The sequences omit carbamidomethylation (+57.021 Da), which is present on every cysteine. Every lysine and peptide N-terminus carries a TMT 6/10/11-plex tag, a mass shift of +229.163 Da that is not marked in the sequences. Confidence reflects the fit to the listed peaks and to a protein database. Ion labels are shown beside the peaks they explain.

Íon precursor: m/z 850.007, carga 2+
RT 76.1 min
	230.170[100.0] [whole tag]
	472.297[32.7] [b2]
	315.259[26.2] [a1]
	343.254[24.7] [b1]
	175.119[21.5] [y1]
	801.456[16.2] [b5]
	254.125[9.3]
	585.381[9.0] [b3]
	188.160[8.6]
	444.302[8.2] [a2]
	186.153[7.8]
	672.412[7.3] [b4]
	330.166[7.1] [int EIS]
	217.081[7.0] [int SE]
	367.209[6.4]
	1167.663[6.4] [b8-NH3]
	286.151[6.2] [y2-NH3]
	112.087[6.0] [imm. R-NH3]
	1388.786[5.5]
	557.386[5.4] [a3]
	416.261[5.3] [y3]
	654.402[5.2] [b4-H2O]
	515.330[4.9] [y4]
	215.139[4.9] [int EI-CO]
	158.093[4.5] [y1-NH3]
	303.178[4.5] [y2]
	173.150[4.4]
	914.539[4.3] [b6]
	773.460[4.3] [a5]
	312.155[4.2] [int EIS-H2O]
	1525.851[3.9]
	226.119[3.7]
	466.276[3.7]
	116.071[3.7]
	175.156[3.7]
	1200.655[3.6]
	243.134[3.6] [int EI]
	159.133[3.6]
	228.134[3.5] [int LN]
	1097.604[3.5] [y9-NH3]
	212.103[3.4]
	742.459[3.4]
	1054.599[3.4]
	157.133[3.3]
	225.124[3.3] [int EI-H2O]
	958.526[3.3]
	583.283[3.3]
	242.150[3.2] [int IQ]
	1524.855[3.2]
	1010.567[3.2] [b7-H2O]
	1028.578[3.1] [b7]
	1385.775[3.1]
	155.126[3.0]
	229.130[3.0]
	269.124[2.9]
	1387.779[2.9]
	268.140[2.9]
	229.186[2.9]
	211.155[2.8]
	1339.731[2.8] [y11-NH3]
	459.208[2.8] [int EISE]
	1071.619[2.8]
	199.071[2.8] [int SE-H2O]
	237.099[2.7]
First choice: IEISELNRVIQR (confidence 0.99)
Elemental formula: C71[13C]4H132N21[15N]O22 | Theoretical neutral mass: 1697.9991 Da | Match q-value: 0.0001 | Order taken from the database: none

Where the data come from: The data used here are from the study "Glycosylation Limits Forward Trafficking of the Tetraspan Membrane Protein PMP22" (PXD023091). This one is from Homo sapiens. Sample conditions: strain: HEK293; material: cell lysate; treatment: anti-myc co-immunoprecipitation (PMP22 bait); extract: anti-myc immunoprecipitate; method: TMT 6-plex, MudPIT LC-MS/MS. enzyme=trypsin. Acquired with HCD fragmentation.